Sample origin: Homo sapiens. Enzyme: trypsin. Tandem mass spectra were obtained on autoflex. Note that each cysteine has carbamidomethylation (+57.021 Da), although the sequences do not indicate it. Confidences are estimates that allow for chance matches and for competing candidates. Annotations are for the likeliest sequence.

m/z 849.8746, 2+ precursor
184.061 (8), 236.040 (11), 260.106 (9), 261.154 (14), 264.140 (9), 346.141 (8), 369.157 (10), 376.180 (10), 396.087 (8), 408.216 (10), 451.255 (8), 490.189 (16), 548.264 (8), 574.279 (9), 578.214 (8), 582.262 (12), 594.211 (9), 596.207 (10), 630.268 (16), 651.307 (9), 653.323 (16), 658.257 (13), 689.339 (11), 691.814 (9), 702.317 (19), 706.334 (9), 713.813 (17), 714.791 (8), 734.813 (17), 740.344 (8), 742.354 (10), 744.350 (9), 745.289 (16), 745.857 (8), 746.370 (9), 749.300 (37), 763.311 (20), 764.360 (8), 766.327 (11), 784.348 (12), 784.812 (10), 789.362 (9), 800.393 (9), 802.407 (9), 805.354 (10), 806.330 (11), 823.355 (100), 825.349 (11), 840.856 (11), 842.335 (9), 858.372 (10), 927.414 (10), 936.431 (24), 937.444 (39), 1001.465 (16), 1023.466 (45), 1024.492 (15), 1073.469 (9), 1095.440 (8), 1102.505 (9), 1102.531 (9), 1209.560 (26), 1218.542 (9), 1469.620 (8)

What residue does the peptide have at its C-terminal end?
Lysine [K].

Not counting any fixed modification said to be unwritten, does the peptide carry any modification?
None.

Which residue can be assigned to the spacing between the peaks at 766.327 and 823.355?
The interval measures 57.028 and matches glycine (G), residue mass 57.021.

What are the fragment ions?
261.154 y2
408.216 y3
651.307 y5
766.327 y6
823.355 y7
936.431 y8
1023.466 y9
1209.560 y10
734.813 y13^2
784.348 y14^2
346.141 b3
490.189 b5
763.311 b7
749.300 y6-NH3
805.354 y7-H2O
806.330 y7-NH3
658.257 b6-H2O
745.289 b7-H2O
858.372 b8-H2O
840.856 parent-H2O^2

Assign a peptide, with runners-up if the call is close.
MVDGSWSIGDENFNK
Confidence in the match: firm

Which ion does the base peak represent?
m/z 823.355 is identified as y7, representing the last 7 residues (GDENFNK), charge 1+.

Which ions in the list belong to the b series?
b3, b5 and b7.

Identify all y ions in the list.
y2, y3, y5, y6, y7, y8, y9, y10, y13 and y14.